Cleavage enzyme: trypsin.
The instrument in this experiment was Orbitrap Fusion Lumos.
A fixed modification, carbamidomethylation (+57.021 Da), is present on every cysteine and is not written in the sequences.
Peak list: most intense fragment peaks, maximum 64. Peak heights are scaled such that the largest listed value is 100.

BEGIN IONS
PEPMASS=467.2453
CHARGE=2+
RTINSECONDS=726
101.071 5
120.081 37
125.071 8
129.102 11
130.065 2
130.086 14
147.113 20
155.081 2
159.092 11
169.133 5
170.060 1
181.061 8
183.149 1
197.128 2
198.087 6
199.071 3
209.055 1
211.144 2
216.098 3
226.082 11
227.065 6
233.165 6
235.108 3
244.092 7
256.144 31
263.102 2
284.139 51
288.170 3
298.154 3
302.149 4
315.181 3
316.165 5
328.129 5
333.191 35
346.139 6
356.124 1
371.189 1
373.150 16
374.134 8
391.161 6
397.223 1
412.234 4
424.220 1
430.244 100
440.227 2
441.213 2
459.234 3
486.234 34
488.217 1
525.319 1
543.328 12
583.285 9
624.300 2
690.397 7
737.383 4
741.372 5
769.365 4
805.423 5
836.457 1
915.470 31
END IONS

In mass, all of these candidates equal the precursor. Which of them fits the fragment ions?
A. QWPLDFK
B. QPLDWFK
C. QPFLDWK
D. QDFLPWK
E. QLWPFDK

The answer is QDFLPWK, option D.

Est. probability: 0.99
Annotation: 147.113 (y1) | 333.191 (y2) | 430.244 (y3) | 543.328 (y4) | 690.397 (y5) | 805.423 (y6) | 244.092 (b2) | 391.161 (b3) | 129.102 (y1-H2O) | 130.086 (y1-NH3) | 315.181 (y2-H2O) | 316.165 (y2-NH3) | 412.234 (y3-H2O) | 525.319 (y4-H2O) | 226.082 (b2-H2O) | 227.065 (b2-NH3) | 373.150 (b3-H2O) | 374.134 (b3-NH3) | 486.234 (b4-H2O) | 583.285 (b5-H2O) | 769.365 (b6-H2O) | 101.071 (a1) | 216.098 (a2) | 183.149 (LP-CO internal) | 211.144 (LP internal) | 235.108 (DF-CO internal) | 256.144 (PW-CO internal) | 263.102 (DF internal) | 284.139 (PW internal) | 397.223 (LPW internal) | 120.081 (immonium F) | 159.092 (immonium W)